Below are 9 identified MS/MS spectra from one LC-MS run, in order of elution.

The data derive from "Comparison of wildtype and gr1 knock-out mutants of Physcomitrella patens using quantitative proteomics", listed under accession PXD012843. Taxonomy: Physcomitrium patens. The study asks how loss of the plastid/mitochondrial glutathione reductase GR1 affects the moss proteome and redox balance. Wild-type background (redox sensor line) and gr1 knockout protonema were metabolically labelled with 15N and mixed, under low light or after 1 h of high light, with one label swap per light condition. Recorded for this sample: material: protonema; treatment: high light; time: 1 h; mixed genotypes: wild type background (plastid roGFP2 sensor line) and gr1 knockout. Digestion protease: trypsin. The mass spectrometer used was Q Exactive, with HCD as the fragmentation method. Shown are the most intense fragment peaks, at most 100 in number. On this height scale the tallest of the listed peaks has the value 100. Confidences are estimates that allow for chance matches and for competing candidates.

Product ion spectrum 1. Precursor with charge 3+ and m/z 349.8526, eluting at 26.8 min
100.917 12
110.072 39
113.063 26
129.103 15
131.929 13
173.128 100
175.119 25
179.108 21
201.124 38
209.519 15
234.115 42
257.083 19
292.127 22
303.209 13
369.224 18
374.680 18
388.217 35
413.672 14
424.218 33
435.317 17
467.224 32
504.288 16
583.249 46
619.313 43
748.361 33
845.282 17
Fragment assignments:
| m/z | ion |
|---|---|
| 175.119 | y1 |
| 303.209 | y2 |
| 504.288 | y4 |
| 619.313 | y5 |
| 748.361 | y6 |
| 374.680 | y6 2+ |
| 424.218 | y7 2+ |
| 201.124 | b2 |
| 173.128 | a2 |
Suggested sequence: SLVEDSNKR (prob. 99%)
Modifications: none | Observed mass: 1046.536 Da

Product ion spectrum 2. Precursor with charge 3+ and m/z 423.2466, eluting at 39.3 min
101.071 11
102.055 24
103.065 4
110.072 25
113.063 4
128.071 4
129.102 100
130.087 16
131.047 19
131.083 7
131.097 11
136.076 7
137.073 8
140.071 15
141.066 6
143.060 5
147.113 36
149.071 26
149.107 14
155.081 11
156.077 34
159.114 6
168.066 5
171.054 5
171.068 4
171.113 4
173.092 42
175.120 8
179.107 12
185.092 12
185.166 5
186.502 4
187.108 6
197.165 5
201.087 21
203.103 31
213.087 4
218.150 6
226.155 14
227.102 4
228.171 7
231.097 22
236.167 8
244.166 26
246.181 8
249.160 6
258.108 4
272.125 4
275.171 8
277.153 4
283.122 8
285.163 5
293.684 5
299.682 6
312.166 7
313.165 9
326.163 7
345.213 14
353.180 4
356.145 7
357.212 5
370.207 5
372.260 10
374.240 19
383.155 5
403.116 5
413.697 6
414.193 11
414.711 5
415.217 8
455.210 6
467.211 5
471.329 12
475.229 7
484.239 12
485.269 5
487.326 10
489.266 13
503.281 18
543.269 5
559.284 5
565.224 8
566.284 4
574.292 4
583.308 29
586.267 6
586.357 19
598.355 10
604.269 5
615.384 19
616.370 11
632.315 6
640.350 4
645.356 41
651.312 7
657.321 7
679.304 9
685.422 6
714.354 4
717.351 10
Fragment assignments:
| m/z | ion |
|---|---|
| 147.113 | y1 |
| 244.166 | y2 |
| 372.260 | y3 |
| 471.329 | y4 |
| 236.167 | y4 2+ |
| 586.357 | y5 |
| 293.684 | y5 2+ |
| 685.422 | y6 |
| 226.155 | b2 |
| 484.239 | b4 |
| 583.308 | b5 |
| 129.102 | y1-H2O |
| 130.087 | y1-NH3 |
| 467.211 | b4-NH3 |
| 566.284 | b5-NH3 |
| 102.055 | imm. E |
Suggested sequence: KPEEVVDVKPK (prob. 99%)
Modifications: none | Observed mass: 1266.718 Da

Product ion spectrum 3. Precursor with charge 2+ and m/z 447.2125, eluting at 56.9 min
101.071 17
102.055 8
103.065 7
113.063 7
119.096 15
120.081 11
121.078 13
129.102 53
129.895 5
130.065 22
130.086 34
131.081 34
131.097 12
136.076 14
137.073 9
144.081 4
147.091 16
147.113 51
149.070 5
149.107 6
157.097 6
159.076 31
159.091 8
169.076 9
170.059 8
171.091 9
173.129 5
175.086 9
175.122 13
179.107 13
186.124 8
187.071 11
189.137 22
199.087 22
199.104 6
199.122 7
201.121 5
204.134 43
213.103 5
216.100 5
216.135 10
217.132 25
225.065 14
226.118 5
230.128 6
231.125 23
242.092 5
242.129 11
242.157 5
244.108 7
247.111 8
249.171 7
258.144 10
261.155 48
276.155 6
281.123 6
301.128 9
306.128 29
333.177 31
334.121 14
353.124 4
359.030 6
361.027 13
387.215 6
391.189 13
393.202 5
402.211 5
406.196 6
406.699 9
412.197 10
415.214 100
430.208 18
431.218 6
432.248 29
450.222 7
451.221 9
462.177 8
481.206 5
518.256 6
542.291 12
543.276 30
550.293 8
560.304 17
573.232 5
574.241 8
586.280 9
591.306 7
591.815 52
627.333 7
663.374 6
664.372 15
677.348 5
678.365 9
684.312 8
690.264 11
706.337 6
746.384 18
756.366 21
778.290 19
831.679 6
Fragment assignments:
| m/z | ion |
|---|---|
| 147.113 | y1 |
| 276.155 | y2 |
| 333.177 | y3 |
| 432.248 | y4 |
| 560.304 | y5 |
| 746.384 | y6 |
| 334.121 | b2 |
| 462.177 | b3 |
| 129.102 | y1-H2O |
| 130.086 | y1-NH3 |
| 258.144 | y2-H2O |
| 415.214 | y4-NH3 |
| 542.291 | y5-H2O |
| 543.276 | y5-NH3 |
| 306.128 | a2 |
| 101.071 | imm. Q |
| 102.055 | imm. E |
| 159.091 | imm. W |
Suggested sequence: M(+15.99)WQVGEK (prob. 99%)
Modifications: oxidation on M1 | Observed mass: 892.410 Da

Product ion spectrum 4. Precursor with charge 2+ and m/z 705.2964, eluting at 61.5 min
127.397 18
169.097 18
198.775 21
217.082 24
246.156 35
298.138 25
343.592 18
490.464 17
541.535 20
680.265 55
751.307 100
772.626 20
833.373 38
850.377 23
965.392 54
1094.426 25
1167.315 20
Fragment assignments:
| m/z | ion |
|---|---|
| 680.265 | y5 |
| 751.307 | y6 |
| 850.377 | y7 |
| 965.392 | y8 |
| 1094.426 | y9 |
| 169.097 | b2-H2O |
| 298.138 | b3-H2O |
| 217.082 | SE internal |
Suggested sequence: VSEEDVASC(+57.02)EER (prob. 90%)
Modifications: carbamidomethylation on C9 | Observed mass: 1408.578 Da

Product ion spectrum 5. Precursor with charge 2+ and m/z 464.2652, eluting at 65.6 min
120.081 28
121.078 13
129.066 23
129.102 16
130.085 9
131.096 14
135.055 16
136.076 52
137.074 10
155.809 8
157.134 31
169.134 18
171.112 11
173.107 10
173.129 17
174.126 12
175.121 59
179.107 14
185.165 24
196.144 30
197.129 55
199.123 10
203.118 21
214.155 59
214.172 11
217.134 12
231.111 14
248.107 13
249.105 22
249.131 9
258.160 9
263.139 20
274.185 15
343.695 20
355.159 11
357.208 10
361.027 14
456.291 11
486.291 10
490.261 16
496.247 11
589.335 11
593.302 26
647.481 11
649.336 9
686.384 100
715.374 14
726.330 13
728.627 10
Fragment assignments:
| m/z | ion |
|---|---|
| 175.121 | y1 |
| 274.185 | y2 |
| 490.261 | y4 |
| 589.335 | y5 |
| 686.384 | y6 |
| 343.695 | y6 2+ |
| 214.155 | a2 |
Suggested sequence: QIPVSEVR (prob. 98%)
Modifications: none | Observed mass: 926.516 Da

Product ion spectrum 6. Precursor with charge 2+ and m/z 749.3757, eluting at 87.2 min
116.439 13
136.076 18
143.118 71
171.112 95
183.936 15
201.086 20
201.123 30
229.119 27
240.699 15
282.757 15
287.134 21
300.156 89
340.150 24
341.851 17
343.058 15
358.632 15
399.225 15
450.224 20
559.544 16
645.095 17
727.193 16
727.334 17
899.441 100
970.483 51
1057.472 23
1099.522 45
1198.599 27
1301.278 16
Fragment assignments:
| m/z | ion |
|---|---|
| 899.441 | y9 |
| 450.224 | y9 2+ |
| 970.483 | y10 |
| 1099.522 | y11 |
| 1198.599 | y12 |
| 171.112 | b2 |
| 300.156 | b3 |
| 399.225 | b4 |
| 143.118 | a2 |
| 201.086 | EA internal |
| 201.123 | VE-CO internal |
| 229.119 | VE internal |
Suggested sequence: AVEVEAPEAEASAPK (prob. 90%)
Modifications: none | Observed mass: 1496.737 Da

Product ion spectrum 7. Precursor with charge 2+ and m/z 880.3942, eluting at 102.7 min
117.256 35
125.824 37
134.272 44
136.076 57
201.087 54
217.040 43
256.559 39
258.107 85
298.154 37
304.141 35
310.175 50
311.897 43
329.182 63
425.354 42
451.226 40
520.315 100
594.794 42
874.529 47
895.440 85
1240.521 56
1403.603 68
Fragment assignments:
| m/z | ion |
|---|---|
| 310.175 | y2 |
| 520.315 | y4 |
| 895.440 | y8 |
| 1240.521 | y11 |
| 1403.603 | y12 |
| 201.087 | b2 |
| 258.107 | b3 |
| 136.076 | imm. Y |
Suggested sequence: AEGVYNC(+57.02)AGC(+57.02)GTPLYK (prob. 90%)
Modifications: carbamidomethylation on C7 and carbamidomethylation on C10 | Observed mass: 1758.774 Da

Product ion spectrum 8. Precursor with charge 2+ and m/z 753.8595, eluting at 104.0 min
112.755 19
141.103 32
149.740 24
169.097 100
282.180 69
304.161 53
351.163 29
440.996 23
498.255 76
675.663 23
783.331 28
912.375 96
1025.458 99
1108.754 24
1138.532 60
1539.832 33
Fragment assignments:
| m/z | ion |
|---|---|
| 304.161 | y2 |
| 783.331 | y6 |
| 912.375 | y7 |
| 1025.458 | y8 |
| 141.103 | AP-CO internal |
| 169.097 | AP internal |
Suggested sequence: EAPAIIESNYDER (prob. 90%)
Modifications: none | Observed mass: 1505.704 Da

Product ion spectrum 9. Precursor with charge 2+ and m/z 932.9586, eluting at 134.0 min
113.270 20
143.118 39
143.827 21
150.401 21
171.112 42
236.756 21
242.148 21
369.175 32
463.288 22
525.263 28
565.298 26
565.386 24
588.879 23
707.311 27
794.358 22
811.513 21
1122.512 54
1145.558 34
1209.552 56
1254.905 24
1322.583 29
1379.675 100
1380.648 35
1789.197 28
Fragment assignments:
| m/z | ion |
|---|---|
| 707.311 | y6 |
| 794.358 | y7 |
| 1122.512 | y10 |
| 1209.552 | y11 |
| 1379.675 | y13 |
| 171.112 | b2 |
| 1145.558 | y11-CH4SO |
| 369.175 | b4-H2O |
| 525.263 | b6-H2O |
| 143.118 | a2 |
| 242.148 | LQ internal |
Suggested sequence: GLESVGLSSLQSGM(+15.99)DNVR (prob. 90%)
Modifications: oxidation on M14 | Observed mass: 1863.903 Da